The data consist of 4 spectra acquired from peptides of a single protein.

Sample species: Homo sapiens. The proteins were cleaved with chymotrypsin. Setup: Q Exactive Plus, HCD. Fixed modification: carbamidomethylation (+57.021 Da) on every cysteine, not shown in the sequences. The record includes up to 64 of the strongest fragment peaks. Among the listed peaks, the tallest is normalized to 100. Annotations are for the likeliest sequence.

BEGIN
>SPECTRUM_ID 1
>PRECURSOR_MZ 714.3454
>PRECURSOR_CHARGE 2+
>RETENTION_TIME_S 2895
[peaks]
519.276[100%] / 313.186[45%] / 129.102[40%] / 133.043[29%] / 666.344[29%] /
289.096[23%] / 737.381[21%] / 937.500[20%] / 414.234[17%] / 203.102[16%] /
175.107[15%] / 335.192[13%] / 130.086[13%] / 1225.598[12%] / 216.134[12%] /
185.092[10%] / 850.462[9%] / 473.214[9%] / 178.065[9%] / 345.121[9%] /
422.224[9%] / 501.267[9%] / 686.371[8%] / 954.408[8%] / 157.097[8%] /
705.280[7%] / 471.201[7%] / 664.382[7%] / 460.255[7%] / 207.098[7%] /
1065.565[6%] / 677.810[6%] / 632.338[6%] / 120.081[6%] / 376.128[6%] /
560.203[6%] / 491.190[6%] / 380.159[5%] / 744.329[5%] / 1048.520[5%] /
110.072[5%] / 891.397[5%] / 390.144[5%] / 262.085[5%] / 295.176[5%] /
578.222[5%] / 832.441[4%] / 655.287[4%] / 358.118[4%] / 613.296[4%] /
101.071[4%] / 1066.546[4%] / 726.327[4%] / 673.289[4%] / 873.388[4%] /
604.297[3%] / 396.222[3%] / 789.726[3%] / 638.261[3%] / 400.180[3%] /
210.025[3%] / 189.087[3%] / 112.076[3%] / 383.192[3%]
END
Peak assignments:
- 101.071: Q immonium
- 120.081: F immonium
- 133.043: C(cam) immonium
- 175.107: a_2
- 185.092: b_2-H2O
- 189.087: y_2-H2O
- 203.102: b_2
- 207.098: y_2
- 216.134: internal SK
- 262.085: internal TC
- 289.096: internal CQ
- 295.176: internal PSK-H2O
- 313.186: internal PSK
- 335.192: y_3
- 345.121: b_3-H2O
- 358.118: internal CQS-H2O
- 376.128: internal CQS
- 390.144: internal TCQ
- 414.234: internal PSKT
- 422.224: y_4
- 460.255: internal FPSK
- 491.190: b_4
- 501.267: y_5-H2O
- 519.276: y_5
- 578.222: b_5
- 604.297: y_11-H2O 2+
- 613.296: y_11 2+
- 666.344: y_6
- 737.381: y_7
- 744.329: b_7-H2O
- 850.462: y_8
- 891.397: b_8-H2O
- 937.500: y_9
- 1048.520: y_10-NH3
- 1065.565: y_10
Likeliest peptide: TTCQSIAFPSKTS (firm)

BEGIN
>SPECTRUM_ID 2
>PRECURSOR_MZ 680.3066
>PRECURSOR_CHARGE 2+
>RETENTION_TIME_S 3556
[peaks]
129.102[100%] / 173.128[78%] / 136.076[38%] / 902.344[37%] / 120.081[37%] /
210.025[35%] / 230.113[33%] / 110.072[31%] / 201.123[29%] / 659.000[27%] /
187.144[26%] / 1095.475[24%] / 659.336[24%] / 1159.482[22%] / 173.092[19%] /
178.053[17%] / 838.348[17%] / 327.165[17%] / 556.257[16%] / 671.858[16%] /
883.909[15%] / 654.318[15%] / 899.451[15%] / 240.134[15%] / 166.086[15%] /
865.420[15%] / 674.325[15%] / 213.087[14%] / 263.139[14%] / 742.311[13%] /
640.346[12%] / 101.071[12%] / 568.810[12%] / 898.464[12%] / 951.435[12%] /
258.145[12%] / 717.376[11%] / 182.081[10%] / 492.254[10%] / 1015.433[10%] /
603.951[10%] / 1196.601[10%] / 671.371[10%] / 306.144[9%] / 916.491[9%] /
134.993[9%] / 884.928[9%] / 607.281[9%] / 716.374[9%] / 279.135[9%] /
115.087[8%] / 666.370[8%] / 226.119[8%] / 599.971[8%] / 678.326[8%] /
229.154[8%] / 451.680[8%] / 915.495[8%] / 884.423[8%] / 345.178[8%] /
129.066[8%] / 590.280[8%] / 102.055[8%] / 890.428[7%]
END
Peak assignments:
- 136.076: Y immonium
- 173.128: a_2
- 182.081: y_1
- 201.123: b_2
- 240.134: b_3-H2O
- 258.145: b_3
- 327.165: b_4-H2O
- 345.178: b_4
- 451.680: y_7 2+
- 492.254: y_4-CH4SO
- 556.257: y_4
- 607.281: y_5-CH4SO
- 742.311: y_6
- 838.348: y_7-CH4SO
- 902.344: y_7
- 951.435: y_8-CH4SO
- 1015.433: y_8
- 1159.482: y_10
Likeliest peptide: SIGSLCADARM(ox)Y (firm)

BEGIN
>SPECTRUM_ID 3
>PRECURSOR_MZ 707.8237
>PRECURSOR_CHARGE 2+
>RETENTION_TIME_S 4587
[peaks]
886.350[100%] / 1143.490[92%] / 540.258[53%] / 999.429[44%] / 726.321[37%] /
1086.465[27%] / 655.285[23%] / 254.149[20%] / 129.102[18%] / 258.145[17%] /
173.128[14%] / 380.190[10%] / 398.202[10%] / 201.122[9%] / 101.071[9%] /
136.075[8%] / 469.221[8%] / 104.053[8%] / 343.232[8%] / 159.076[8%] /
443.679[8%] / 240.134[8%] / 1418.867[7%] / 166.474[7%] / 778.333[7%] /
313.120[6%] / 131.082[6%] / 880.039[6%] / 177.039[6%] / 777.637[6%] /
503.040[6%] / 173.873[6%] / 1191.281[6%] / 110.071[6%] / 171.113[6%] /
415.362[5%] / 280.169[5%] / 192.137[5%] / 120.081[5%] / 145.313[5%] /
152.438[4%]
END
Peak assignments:
- 104.053: M immonium
- 131.082: a_2
- 136.075: Y immonium
- 159.076: b_2
- 171.113: internal IG
- 173.128: internal SI-CO
- 201.122: internal SI
- 240.134: internal SIG-H2O
- 254.149: b_3-H2O
- 258.145: internal SIG
- 313.120: y_2
- 398.202: b_5-H2O
- 443.679: y_7 2+
- 469.221: y_3
- 540.258: y_4
- 655.285: y_5
- 726.321: y_6
- 886.350: y_7
- 999.429: y_8
- 1086.465: y_9
- 1143.490: y_10
Likeliest peptide: ASIGSLCADARMY (firm)

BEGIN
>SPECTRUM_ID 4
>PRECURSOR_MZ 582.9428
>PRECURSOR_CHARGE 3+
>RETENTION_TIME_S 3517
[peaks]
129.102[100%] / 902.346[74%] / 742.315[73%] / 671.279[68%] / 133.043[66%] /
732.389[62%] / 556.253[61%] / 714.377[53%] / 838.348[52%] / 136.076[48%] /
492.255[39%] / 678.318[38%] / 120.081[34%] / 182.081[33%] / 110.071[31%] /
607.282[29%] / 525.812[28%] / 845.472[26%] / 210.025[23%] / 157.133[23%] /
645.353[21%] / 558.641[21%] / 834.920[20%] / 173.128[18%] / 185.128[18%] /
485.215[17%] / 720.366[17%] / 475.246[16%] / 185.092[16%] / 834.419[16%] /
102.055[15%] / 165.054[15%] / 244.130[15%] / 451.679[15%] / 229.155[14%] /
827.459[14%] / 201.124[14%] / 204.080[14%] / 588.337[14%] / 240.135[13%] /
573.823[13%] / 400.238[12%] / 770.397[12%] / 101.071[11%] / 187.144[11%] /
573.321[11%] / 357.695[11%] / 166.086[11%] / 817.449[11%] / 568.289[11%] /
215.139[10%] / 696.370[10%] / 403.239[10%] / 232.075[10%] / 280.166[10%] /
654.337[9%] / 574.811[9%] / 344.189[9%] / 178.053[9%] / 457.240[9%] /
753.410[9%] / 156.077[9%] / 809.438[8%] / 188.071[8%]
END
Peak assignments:
- 133.043: C(cam) immonium
- 136.076: Y immonium
- 173.128: internal SI-CO
- 182.081: y_1
- 201.124: internal SI
- 204.080: internal CA-CO
- 232.075: internal CA
- 357.695: b_8-H2O 2+
- 451.679: y_7 2+
- 457.240: b_5-H2O
- 475.246: b_5
- 485.215: y_3
- 492.255: y_4-CH4SO
- 556.253: y_4
- 588.337: b_6
- 607.282: y_5-CH4SO
- 645.353: b_7
- 671.279: y_5
- 678.318: y_6-CH4SO
- 714.377: b_8-H2O
- 732.389: b_8
- 742.315: y_6
- 827.459: b_9-H2O
- 838.348: y_7-CH4SO
- 845.472: b_9
- 902.346: y_7
Likeliest peptide: KTSASIGSLCADARM(ox)Y (firm)

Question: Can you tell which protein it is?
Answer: Myelin proteolipid protein (PLP1, P60201).

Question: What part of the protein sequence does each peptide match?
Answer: TTCQSIAFPSKTS (182-194), KTSASIGSLCADARMY (192-207), ASIGSLCADARMY (195-207), SIGSLCADARMY (196-207).

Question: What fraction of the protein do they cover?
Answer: The peptides cover 26 of the 277 residues, i.e. 9%.